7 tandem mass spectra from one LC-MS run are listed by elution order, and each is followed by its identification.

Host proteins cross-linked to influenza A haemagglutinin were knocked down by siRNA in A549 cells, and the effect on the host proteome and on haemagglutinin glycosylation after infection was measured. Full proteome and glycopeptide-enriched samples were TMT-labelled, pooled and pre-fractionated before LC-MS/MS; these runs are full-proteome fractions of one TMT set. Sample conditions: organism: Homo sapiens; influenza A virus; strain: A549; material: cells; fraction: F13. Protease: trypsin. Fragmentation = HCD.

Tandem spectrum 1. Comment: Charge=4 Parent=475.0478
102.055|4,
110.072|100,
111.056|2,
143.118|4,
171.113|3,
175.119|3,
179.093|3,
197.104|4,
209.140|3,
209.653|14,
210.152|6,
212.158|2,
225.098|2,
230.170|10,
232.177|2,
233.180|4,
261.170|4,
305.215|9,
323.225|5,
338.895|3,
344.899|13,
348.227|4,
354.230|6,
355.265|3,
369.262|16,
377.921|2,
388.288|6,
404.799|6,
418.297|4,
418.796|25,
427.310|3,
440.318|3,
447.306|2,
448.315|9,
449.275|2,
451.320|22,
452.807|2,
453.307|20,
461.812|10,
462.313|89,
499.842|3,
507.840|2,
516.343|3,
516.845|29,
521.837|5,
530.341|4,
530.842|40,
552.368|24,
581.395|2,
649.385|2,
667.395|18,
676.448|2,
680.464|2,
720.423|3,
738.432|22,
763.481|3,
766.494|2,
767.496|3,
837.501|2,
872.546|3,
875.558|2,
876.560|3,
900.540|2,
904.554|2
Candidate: (tmtpro)-K(tmtpro)VSHVADTK(tmtpro)
Match confidence: confident
Lower-ranked matches: none
Modifications: a TMTpro tag on the N-terminus, a TMTpro tag on K1 and a TMTpro tag on K9 | Formula: C66[13C]21H148N16[15N]6O23 | Backbone bonds with an ion: 8 of 8 | From protein: Melanoma-associated antigen D2 (MAGED2, Q9UNF1) | Protein positions: 125-133
Fragment matches: 110.072 imm(H), 462.313 b3 2+, 530.842 b4 2+, 418.796 b2 2+, 552.368 y2, 738.432 y4, 451.320 y1, 453.307 b3-H2O 2+, 667.395 y3, 369.262 b1 2+, 305.215 tag ion, 354.230 b4 3+, 521.837 b4-H2O 2+, 197.104 SH-CO internal, 143.118 VA-CO internal, 720.423 y4-H2O, 171.113 VA internal, 837.501 y5, 649.385 y3-H2O, 225.098 SH internal, 449.275 b7 3+

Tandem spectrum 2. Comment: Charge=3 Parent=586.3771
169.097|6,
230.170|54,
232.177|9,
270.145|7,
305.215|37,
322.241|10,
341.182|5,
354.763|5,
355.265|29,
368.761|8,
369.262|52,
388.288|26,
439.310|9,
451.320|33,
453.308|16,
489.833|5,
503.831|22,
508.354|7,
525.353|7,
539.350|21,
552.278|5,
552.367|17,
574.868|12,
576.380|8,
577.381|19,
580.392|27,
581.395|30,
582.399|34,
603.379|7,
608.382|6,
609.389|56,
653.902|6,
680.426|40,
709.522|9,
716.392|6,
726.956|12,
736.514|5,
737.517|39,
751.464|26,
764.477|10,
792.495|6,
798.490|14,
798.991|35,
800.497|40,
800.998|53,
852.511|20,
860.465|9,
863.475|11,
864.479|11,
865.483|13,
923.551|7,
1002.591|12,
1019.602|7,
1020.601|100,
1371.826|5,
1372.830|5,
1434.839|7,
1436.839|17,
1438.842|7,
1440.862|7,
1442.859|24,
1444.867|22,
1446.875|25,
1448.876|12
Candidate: (tmtpro)-K(tmtpro)PATAAGTK(tmtpro)
Match confidence: confident
Lower-ranked matches: none
Modifications: a TMTpro tag on the N-terminus, a TMTpro tag on K1 and a TMTpro tag on K9 | Formula: C60[13C]21H140N14[15N]6O21 | Backbone bonds with an ion: 8 of 8 | From protein: Histone H1.3 (H1-3, P16402) | Protein positions: 161-169
Fragment matches: 1020.601 y8, 609.389 y3, 369.262 b1 2+, 680.426 y4, 737.517 b1, 305.215 tag ion, 451.320 y1, 751.464 y5, 503.831 b4 2+, 539.350 b5 2+, 852.511 y6, 552.367 y2, 453.308 b3 2+, 574.868 b6 2+, 1002.591 y8-H2O, 709.522 a1, 603.379 b7 2+, 270.145 PAT internal, 923.551 y7, 169.097 PA internal, 653.902 b8 2+, 341.182 PATA internal

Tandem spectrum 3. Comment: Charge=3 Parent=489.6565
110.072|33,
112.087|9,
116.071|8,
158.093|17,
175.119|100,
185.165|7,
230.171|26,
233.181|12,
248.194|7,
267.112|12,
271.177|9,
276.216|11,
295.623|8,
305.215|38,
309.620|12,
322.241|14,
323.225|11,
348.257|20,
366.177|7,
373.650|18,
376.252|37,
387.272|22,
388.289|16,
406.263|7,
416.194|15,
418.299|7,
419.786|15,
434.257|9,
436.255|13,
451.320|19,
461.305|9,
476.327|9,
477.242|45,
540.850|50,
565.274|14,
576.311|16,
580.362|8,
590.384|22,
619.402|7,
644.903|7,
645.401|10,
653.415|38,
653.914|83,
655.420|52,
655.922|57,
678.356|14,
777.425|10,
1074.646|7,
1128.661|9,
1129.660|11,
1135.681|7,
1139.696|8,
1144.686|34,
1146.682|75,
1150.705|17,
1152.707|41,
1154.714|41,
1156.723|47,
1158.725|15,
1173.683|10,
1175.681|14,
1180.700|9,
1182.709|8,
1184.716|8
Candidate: (tmtpro)-TK(tmtpro)IEVIR
Match confidence: confident
Lower-ranked matches: none
Modifications: a TMTpro tag on the N-terminus and a TMTpro tag on K2 | Formula: C54[13C]14H121N13[15N]4O17 | Backbone bonds with an ion: 6 of 6 | From protein: Serine/threonine-protein kinase N2 (PKN2, Q16513) | Protein positions: 185-191
Fragment matches: 175.119 y1, 540.850 b4 2+, 305.215 tag ion, 590.384 b5 2+, 387.272 y3, 158.093 y1-NH3, 419.786 b2 2+, 271.177 y2-NH3, 476.327 b3 2+, 112.087 imm(R-NH3), 406.263 b1

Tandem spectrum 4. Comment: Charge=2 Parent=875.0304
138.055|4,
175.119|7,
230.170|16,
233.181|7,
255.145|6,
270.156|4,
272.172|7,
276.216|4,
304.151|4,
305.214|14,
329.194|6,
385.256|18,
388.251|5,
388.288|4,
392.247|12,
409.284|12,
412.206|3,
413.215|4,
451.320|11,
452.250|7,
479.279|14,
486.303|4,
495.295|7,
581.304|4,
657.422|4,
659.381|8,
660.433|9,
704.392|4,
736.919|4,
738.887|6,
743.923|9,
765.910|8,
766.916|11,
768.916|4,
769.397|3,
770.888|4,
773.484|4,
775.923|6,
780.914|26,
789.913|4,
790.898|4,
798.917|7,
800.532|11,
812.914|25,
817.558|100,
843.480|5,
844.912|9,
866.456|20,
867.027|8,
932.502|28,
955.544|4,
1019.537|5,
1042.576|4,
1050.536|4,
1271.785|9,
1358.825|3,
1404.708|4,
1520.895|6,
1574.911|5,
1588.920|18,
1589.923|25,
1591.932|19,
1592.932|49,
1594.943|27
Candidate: (tmtpro)-SSPQLDPLRK(tmtpro)
Match confidence: fairly confident
Lower-ranked matches: none
Modifications: a TMTpro tag on the N-terminus and a TMTpro tag on K10 | Formula: C65[13C]14H135N17[15N]4O22 | Backbone bonds with an ion: 5 of 9 | From protein: Protein LSM14 homolog A (LSM14A, Q8ND56) | Protein positions: 182-191
Fragment matches: 817.558 y4, 932.502 b6, 479.279 b2, 305.214 tag ion, 392.247 b1, 800.532 y4-NH3, 451.320 y1, 704.392 b4

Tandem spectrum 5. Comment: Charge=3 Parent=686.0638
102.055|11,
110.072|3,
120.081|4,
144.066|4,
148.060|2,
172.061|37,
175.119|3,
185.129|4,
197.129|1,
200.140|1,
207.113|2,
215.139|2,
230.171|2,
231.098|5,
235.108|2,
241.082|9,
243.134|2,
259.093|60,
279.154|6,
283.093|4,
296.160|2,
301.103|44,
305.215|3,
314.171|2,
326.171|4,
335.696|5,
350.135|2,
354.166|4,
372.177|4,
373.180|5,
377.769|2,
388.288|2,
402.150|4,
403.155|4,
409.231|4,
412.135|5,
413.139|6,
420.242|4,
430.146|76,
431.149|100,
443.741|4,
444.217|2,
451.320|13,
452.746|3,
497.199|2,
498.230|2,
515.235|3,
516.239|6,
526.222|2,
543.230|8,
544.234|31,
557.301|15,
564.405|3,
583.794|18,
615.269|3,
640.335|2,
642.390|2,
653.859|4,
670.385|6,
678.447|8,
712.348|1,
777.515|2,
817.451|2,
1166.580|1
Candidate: (tmtpro)-DHIFSFDLVNIK(tmtpro)
Match confidence: confident
Lower-ranked matches: none
Modifications: a TMTpro tag on the N-terminus and a TMTpro tag on K12 | Formula: C84[13C]14H152N18[15N]4O25 | Backbone bonds with an ion: 10 of 11 | From protein: Semaphorin-3A (SEMA3A, Q14563) | Protein positions: 75-86
Fragment matches: 583.794 b7 2+, 557.301 b2, 451.320 y1, 678.447 y3, 279.154 b2 2+, 670.385 b3, 335.696 b3 2+, 420.242 b1, 120.081 imm(F), 409.231 b4 2+, 443.741 b5-H2O 2+, 110.072 imm(H), 305.215 tag ion, 564.405 y2, 452.746 b5 2+, 640.335 b8 2+, 817.451 b4, 777.515 y4, 642.390 a3, 1166.580 b7

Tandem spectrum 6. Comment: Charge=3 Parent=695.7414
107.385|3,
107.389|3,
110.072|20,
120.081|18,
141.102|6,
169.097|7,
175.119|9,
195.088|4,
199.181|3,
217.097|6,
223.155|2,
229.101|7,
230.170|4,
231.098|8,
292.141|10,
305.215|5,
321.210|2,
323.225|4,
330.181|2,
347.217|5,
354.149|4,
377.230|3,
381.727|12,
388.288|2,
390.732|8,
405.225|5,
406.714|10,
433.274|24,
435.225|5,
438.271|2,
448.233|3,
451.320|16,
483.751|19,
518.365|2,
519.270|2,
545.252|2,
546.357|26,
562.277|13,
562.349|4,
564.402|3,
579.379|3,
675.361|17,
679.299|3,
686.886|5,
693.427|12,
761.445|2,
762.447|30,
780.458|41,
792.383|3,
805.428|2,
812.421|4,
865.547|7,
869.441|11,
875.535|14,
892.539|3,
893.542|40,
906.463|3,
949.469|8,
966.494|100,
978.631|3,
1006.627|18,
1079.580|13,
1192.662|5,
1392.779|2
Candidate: (tmtpro)-QIFSLIIPGHINC(cam)IR
Match confidence: confident
Lower-ranked matches: none
Modifications: a TMTpro tag on the N-terminus and carbamidomethylation on C13 | Formula: C89[13C]7H158N24[15N]2O23S | Backbone bonds with an ion: 13 of 14 | From protein: DNA-directed RNA polymerase II subunit RPB1 (POLR2A, P24928) | Protein positions: 590-604
Fragment matches: 966.494 y8, 780.458 b4, 893.542 b5, 762.447 b4-H2O, 546.357 b2, 433.274 b1, 110.072 imm(H), 483.751 y8 2+, 1006.627 b6, 120.081 imm(F), 675.361 y5, 875.535 b5-H2O, 562.277 y4, 1079.580 y9, 693.427 b3, 869.441 y7, 406.714 y6 2+, 292.141 PGH internal, 175.119 y1, 949.469 y8-NH3, 865.547 a5, 305.215 tag ion, 405.225 IPGH internal, 435.225 y7 2+, 1192.662 y10, 812.421 y6, 195.088 GH internal, 679.299 PGHINC(cam) internal, 448.233 y3, 978.631 a6, 519.270 PGHIN internal, 545.252 y4-NH3, 518.365 a2, 1392.779 y12

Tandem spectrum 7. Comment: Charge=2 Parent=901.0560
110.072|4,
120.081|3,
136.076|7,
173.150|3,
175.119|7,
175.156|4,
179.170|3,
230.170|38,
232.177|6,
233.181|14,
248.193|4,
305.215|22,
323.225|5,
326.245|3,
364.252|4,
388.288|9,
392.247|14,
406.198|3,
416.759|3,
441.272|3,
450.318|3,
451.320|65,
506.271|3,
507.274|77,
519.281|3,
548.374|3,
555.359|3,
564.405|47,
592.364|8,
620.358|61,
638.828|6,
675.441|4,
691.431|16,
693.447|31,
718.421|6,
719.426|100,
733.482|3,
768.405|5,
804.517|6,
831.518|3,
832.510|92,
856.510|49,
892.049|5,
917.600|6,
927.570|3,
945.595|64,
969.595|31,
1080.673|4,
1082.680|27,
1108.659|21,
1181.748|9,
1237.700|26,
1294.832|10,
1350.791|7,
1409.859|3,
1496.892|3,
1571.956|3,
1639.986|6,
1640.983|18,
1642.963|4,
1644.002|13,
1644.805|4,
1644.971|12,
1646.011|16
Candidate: (tmtpro)-SDLVLLYELK(tmtpro)
Match confidence: confident
Lower-ranked matches: none
Modifications: a TMTpro tag on the N-terminus and a TMTpro tag on K10 | Formula: C72[13C]14H143N13[15N]4O23 | Backbone bonds with an ion: 9 of 9 | From protein: DNA methyltransferase 1-associated protein 1 (DMAP1, Q9NPF5) | Protein positions: 369-378
Fragment matches: 719.426 b4, 832.510 b5, 507.274 b2, 451.320 y1, 945.595 b6, 620.358 b3, 856.510 y4, 564.405 y2, 693.447 y3, 969.595 y5, 1082.680 y6, 1237.700 b8, 305.215 tag ion, 1108.659 b7, 691.431 a4, 392.247 b1, 1294.832 y8, 1181.748 y7, 592.364 a3, 1350.791 b9, 136.076 imm(Y), 804.517 a5, 917.600 a6, 892.049 prec-H2O 2+, 675.441 y3-H2O, 364.252 a1, 1409.859 y9, 326.245 LVL internal, 519.281 LLYE internal, 406.198 LYE internal, 441.272 DLVL internal